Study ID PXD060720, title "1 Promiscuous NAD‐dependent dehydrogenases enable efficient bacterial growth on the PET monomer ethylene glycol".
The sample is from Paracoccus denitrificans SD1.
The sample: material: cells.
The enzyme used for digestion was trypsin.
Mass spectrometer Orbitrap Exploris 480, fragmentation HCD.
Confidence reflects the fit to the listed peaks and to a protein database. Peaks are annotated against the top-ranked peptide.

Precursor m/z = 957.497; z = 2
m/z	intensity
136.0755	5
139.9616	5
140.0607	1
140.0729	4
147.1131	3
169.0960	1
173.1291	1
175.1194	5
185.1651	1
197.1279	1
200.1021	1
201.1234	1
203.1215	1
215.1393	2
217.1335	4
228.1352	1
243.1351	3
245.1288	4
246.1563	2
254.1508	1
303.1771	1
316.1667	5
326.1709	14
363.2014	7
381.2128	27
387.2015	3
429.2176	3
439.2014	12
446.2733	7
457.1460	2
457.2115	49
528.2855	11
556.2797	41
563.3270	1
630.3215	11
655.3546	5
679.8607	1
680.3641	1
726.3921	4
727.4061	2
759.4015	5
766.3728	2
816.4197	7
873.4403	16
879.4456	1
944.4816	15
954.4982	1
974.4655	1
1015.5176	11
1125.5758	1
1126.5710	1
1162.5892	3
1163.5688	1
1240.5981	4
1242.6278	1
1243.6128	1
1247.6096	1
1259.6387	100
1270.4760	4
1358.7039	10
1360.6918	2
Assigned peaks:
175.1194 y1
246.1563 y2
446.2733 y4
759.4015 y7
816.4197 y8
873.4403 y9
944.4816 y10
1015.5176 y11
1162.5892 y12
1259.6387 y13
630.3215 y13^2
1358.7039 y14
679.8607 y14^2
326.1709 b3
457.2115 b4
556.2797 b5
655.3546 b6
439.2014 b4-H2O
197.1279 a2
429.2176 a4
528.2855 a5
173.1291 TV-CO internal
200.1021 AAG internal
201.1234 TV internal
215.1393 IT internal
217.1335 PF-CO internal
245.1288 PF internal
316.1667 PFA internal
387.2015 PFAA internal
680.3641 y14^2 iso1
Leading candidate: [Gln->pyro-Glu]-QITMVVPFAAGGPTDTVAR
Estimated probability: 99%
Alternative assignments: n/a
Modifications: cyclisation to pyroglutamate on the N-terminus; Monoisotopic mass: 1912.9717 Da; Explained intensity: 79%; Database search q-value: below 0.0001; Protein match: Uncharacterized protein UPF0065 (Pden_4404, A1BAC4); Residues: 29-47; Taxon: Paracoccus denitrificans; Measured neutral mass: 1912.979 Da; Stretches of unproven order: Q1-T3, P13-D15, T16-V17